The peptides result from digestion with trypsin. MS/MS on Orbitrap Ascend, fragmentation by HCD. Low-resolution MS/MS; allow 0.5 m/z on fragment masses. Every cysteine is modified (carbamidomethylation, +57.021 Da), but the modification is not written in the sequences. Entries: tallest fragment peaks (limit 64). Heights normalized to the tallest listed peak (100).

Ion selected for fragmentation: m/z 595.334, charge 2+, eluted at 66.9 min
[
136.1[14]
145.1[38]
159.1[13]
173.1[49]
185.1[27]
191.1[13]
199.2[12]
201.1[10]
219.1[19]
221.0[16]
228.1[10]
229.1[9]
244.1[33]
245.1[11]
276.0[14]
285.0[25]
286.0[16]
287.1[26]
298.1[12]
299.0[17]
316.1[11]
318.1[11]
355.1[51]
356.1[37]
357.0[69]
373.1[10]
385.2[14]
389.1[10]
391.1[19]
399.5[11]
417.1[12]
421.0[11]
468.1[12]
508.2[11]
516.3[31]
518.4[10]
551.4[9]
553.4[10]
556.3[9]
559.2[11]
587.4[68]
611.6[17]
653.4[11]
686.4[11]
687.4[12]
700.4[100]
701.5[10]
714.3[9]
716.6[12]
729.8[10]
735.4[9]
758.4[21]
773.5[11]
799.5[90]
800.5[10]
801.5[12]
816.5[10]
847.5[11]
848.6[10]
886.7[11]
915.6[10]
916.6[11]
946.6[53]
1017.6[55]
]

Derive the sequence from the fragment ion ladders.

Precursor m/z 595.334, charge 2+, neutral mass 1188.653 Da.

y series, C-terminal end first, starting from the mass of water plus a proton (19.018):
y? 185.1: +166.1 = residues not identified by this step
y? 385.2: +200.1 = a gap that could be A + E, or L/I + S, or T + V
y? 516.3: +131.1 = M
y? 587.4: +71.1 = A
y? 700.4: +113.0 = L/I
y? 799.5: +99.1 = V
y? 946.6: +147.1 = F
y? 1017.6: +71.0 = A
Remainder from the last y ion to MH+: 172.1 = a gap that could be A + T, or D + G

Reading from the N-terminal end, the b series starts at a proton (1.007):
b2 173.1: +172.1 = a gap that could be A + T, or D + G
b3 244.1: +71.0 = A

The steps fix <gap 172.1>AFVLAM<gap 200.1><gap 166.1>, where a mass stands for residues that they leave open. Each L may be isoleucine.

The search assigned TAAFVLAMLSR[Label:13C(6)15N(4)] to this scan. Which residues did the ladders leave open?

The gap of 172.1 is TA, calculated 172.085.
The gap of 200.1 is LS, calculated 200.116.
The gap of 166.1 is R[Label:13C(6)15N(4)], calculated 166.109.
The peptide's calculated mass is 1188.656 Da.

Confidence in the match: high, 99%
Peaks accounted for: a2 at 145.1, b2 at 173.1, y1 at 185.1, b3 at 244.1, y3 at 385.2, y4 at 516.3, y5 at 587.4, y6 at 700.4, y6 13C at 701.5, y7 at 799.5, y7 13C at 800.5, y8 at 946.6, y9 at 1017.6